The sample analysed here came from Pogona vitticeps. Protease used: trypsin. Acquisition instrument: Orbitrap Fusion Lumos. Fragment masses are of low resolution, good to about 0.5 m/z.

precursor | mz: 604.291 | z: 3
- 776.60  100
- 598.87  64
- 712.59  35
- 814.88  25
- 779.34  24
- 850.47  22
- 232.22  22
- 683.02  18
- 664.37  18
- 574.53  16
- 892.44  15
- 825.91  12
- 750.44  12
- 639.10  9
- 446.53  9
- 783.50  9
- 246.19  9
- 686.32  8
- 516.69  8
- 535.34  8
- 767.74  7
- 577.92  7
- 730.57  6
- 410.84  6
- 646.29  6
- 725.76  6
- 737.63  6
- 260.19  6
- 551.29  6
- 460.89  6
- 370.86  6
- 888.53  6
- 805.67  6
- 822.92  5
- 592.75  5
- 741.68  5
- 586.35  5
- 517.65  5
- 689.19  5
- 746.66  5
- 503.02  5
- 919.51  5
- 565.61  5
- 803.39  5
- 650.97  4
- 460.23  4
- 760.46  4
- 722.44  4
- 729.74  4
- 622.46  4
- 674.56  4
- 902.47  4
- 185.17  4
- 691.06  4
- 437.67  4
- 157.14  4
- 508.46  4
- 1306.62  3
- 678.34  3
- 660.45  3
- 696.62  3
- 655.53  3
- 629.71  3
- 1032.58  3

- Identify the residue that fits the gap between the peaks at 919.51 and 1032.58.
  Gap: 113.07 | Match: leucine or isoleucine (L/I) | Residue mass: 113.08

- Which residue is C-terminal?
  R, arginine.

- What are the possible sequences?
  1. C(+57.02)VKFREVLDEC(+57.02)EAR [0.99]

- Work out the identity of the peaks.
  157.14 y1-H2O
232.22 a2
246.19 y2
260.19 b2
410.84 b6++
446.53 y7++
460.23 b7++
574.53 b9++
639.10 y10++ or b10++
646.29 y5-H2O
664.37 y5
712.59 y11++
776.60 y12++
779.34 y6
783.50 b12++
825.91 y13++
892.44 y7
902.47 b7-NH3
919.51 b7
1032.58 b8